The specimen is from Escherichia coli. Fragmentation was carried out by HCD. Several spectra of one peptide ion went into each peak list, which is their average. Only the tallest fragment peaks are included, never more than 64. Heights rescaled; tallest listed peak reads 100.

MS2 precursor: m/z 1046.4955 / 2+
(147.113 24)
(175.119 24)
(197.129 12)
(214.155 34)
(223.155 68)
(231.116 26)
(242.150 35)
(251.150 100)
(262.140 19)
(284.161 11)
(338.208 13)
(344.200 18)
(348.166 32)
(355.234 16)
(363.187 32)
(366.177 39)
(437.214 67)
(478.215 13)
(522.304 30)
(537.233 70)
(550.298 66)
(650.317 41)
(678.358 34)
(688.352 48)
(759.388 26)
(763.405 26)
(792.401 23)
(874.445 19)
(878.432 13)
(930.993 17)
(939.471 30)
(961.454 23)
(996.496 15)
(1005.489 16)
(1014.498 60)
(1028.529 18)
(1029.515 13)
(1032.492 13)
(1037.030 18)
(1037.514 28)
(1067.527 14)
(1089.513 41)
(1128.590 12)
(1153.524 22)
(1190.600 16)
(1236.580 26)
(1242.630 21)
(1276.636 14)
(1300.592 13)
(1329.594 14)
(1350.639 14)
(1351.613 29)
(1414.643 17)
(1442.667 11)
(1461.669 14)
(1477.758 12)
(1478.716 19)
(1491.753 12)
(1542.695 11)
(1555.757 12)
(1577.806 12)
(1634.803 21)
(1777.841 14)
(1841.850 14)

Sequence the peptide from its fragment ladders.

Given a precursor m/z of 1046.4955 and a charge of 2+, the neutral mass equals 2090.976 Da.

y ions, from the C-terminus, starting at water plus a proton (19.018):
y1 147.113: +128.095 = K
y2 262.140: +115.027 = D
y3 363.187: +101.047 = T
y? 537.233: +174.046 = a gap that may be A + C, or S + S (this step gives no order)
y? 650.317: +113.084 = L/I
y? 763.405: +113.088 = L/I
y? 878.432: +115.027 = D
y? 1153.524: +275.092 = a gap that may be M(+15.99) + Q (this step gives no order)
y? 1300.592: +147.068 = F
y? 1414.643: +114.051 = N
y? 1542.695: +128.052 = Q
y? 1841.850: +299.155 = a gap that may be L/I + W (this step gives no order)
Last y ion to whole peptide (MH+): 250.13 = a gap that may be H + L/I (this step gives no order)

Take a proton (1.007) as the start and read the b series from the N-terminus:
b2 251.150: +250.143 = a gap that may be H + L/I (this step gives no order)
b3 366.177: +115.027 = D
b4 437.214: +71.037 = A
b5 550.298: +113.084 = L/I
b6 678.358: +128.060 = Q
b7 792.401: +114.043 = N
b8 939.471: +147.070 = F
b9 996.496: +57.025 = G
b10 1067.527: +71.031 = A
b12 1329.594: +262.067 = a gap that may be D + M(+15.99), or M + M (this step gives no order)
b13 1442.667: +113.073 = L/I
b14 1555.757: +113.090 = L/I

Between the cleavages of b 1067.527 and y 878.432, by the precursor mass: 147.03 = M(+15.99)

So far the sequence reads [250.143 Da]DALQNFGAM[Oxidation]DLL[174.046 Da]TDK, with masses in place of the unread parts. Mass does not tell L from I, so L stands for either.

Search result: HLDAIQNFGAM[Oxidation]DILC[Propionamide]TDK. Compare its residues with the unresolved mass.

250.143 Da is HL, whose residues add up to 250.143.
174.046 Da is C[Propionamide], whose residues add up to 174.046.
The peptide's calculated mass is 2090.977 Da.

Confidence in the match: 99%
Peak identities:
- 147.113: y1
- 214.155: internal IQ-CO
- 223.155: a2
- 242.150: internal IQ
- 251.150: b2
- 262.140: y2
- 348.166: b3-H2O
- 363.187: y3
- 366.177: b3
- 437.214: b4
- 522.304: a5
- 537.233: y4
- 550.298: b5
- 650.317: y5
- 678.358: b6
- 763.405: y6
- 792.401: b7
- 878.432: y7
- 939.471: b8
- 961.454: y8-CH4SO
- 996.496: b9
- 1014.498: prec-CH4SO^2+
- 1032.492: y9-CH4SO
- 1067.527: b10
- 1089.513: y10-CH4SO
- 1153.524: y10
- 1236.580: y11-CH4SO
- 1300.592: y11
- 1329.594: b12
- 1350.639: y12-CH4SO
- 1414.643: y12
- 1442.667: b13
- 1491.753: b14-CH4SO
- 1542.695: y13
- 1555.757: b14
- 1777.841: y16-CH4SO
- 1841.850: y16